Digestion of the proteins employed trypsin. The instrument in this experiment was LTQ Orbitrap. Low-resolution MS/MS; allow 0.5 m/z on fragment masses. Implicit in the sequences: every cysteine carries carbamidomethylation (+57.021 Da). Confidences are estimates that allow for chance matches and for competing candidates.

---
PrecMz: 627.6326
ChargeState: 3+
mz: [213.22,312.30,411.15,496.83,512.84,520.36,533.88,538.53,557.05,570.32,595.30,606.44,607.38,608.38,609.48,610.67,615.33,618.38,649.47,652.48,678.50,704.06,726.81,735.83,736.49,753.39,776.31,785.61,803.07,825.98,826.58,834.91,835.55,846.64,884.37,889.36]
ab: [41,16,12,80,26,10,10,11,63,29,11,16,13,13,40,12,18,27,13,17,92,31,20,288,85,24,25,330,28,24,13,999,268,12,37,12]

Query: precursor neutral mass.
1879.876 Da; that is (m/z − 1.00728) times 3.

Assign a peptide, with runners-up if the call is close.
IVVVDSEM(+15.99)PSRGGSEM(+15.99)R
Confidence: high

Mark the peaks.
213.22 b(2)+, 496.83 y(9)++, 557.05 y(15)+++, 570.32 y(10)++, 678.50 y(12)++, 735.83 y(13)++, 776.31 y(14)-H2O++, 785.61 y(14)++, 825.98 y(15)-H2O++, 834.91 y(15)++, 884.37 y(16)++

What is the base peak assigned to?
The peak at m/z 834.91 is the ion y(15)++, which here means the last 15 residues (VVDSEMPSRGGSEMR), charge 2+.